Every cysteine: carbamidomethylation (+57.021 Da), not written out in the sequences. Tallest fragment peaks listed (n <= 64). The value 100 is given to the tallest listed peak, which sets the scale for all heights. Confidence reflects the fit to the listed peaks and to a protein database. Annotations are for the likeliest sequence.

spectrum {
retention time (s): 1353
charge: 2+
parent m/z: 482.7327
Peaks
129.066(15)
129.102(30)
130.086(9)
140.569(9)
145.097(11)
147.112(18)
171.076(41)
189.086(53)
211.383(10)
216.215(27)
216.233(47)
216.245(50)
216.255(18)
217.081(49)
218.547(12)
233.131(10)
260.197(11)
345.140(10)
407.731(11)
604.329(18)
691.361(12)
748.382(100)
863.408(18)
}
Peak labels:
129.102	y1-H2O+
130.086	y1-NH3+
147.112	y1+
189.086	a2+
217.081	b2+
260.197	y2+
345.140	int(SQE)
604.329	y5+
691.361	y6+
748.382	y7+
863.408	y8+
Candidate: TDGSSQEIK
How sure: confident, 99%
Formula: C38H65N11O18
Mass error: -0.1 ppm
Share of listed intensity explained: 56%
Cleavages seen: 6 of 8
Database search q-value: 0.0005
Protein match: diguanylate cyclase (NAMH_1485, B9L689)
Location: 271-279
Precursor neutral mass: 963.451 Da
Stretches of unproven order: S5-E7

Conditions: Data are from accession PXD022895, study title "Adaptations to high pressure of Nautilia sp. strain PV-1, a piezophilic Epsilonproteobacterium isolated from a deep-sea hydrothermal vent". organism=Nautilia sp. PV-1. Experimental condition: strain: PV-1; material: cells; genome: NZ_CP026530. Proteins were subjected to digestion with trypsin. Spectra from Q Exactive HF.